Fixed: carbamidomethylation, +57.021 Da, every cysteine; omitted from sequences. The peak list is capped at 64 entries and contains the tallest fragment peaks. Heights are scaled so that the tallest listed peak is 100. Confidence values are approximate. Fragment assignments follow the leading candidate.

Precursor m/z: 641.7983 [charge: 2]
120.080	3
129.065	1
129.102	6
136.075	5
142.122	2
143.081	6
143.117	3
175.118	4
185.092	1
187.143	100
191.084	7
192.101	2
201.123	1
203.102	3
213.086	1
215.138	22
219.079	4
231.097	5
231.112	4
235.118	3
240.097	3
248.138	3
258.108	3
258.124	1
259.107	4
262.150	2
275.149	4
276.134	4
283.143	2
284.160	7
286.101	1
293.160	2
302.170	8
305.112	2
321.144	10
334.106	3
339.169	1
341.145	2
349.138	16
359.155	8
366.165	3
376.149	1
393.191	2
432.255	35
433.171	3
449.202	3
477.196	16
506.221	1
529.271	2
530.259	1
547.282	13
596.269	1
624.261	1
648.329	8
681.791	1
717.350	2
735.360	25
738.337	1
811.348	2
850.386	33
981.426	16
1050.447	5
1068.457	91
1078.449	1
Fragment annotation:
175.118	y1 +R
262.150	y2 +S
432.255	y4 +GL
547.282	y5 +D
648.329	y6 +T
735.360	y7 +S
850.386	y8 +D
981.426	y9 +M
1068.457	y10 +S
215.138	b2 +TI
302.170	b3 +S
529.271	y5-H2O
530.259	y5-NH3
717.350	y7-H2O
1050.447	y10-H2O
284.160	b3-H2O
187.143	a2
191.084	internal-SM-CO
201.123	internal-IS
219.079	internal-SM
334.106	internal-SMD
Putative peptide: TISMDSTDGLSR, confident
Mods: none
Elemental formula: C50H87N15O22S
Calculated monoisotopic mass: 1281.5871 Da
Matched intensity: 72%
Backbone bonds with an ion: 9 of 11
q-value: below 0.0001
Protein: ATP synthase subunit beta (atpD, A5FLS1)
Position in protein: 59-70
Neutral mass: 1281.582 Da
Order taken from the database: T1-I2, G9-L10

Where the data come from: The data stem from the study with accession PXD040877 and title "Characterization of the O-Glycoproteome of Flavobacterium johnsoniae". Origin (species): Flavobacterium johnsoniae UW101. Conditions of this sample: strain: UW101; extract: SDS-PAGE gel bands, trypsin digest. Peptides were produced with trypsin as the protease. Instrument used: Orbitrap Fusion Lumos.